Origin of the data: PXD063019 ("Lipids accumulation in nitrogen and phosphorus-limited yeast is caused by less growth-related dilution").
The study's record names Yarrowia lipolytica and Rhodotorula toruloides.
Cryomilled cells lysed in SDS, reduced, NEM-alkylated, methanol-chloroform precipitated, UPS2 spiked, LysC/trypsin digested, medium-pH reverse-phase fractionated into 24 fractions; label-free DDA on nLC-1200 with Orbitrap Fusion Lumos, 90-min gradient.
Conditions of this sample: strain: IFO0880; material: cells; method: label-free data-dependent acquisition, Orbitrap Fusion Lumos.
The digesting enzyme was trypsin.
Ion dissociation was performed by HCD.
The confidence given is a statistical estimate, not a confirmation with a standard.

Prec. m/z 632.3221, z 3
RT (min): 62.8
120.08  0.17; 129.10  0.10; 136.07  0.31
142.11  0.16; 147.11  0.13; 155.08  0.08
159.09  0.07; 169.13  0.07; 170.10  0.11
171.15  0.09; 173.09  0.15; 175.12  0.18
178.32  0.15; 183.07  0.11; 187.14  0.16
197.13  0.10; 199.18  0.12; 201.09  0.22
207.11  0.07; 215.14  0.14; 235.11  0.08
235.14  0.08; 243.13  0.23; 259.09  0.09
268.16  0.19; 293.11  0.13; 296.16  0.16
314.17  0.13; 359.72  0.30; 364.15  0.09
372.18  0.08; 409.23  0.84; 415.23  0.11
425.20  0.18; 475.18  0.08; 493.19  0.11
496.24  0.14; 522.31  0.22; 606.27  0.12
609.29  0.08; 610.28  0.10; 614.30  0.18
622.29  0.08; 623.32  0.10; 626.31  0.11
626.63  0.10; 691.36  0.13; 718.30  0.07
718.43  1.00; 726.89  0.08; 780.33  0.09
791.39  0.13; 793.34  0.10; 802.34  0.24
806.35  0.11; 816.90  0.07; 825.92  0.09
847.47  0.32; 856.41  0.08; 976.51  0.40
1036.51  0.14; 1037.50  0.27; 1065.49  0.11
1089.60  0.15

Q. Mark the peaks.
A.
- y1, 175.12
- y3, 409.23
- y4, 522.31
- y6, 718.43
- y6 2+, 359.72
- y7, 847.47
- y8, 976.51
- y9, 1089.60
- y11 2+, 691.36
- y13 2+, 791.39
- b2, 201.09
- b3, 314.17
- b7, 806.35
- y7-H2O 2+, 415.23
- b2-H2O, 183.07
- b3-H2O, 296.16
- b4-H2O, 425.20
- b5-H2O, 496.24
- a2, 173.09
- precursor-H2O 3+, 626.31
- internal PV-CO, 169.13
- internal PV, 197.13
- internal AY-CO, 207.11
- internal IE-CO, 215.14
- internal AY, 235.11
- internal IE, 243.13
- internal EE, 259.09
- internal YE, 293.11
- internal EAY, 364.15
- internal EIE, 372.18
- internal EAYE, 493.19
- imm Y, 136.07

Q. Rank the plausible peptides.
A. EAIEAYEIEEPVIPHR
Certainty: 99%

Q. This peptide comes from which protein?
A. BY PROTMAP: gi|342320177|gb|EGU12119.1| WD-repeat-containing protein [Rhodotorula glutinis ATCC 204091] (FGENESH: predicted gene_11.53, A0A0K3CR65, Rhodotorula toruloides), residues 361 to 376 (not unique: other genes encoding it, 1).

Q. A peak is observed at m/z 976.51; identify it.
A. m/z 976.51 is identified as y8, representing the last 8 residues (EEPVIPHR), charge 1+.

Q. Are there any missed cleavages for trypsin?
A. Missed sites: 0.

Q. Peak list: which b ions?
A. b2, b3 and b7.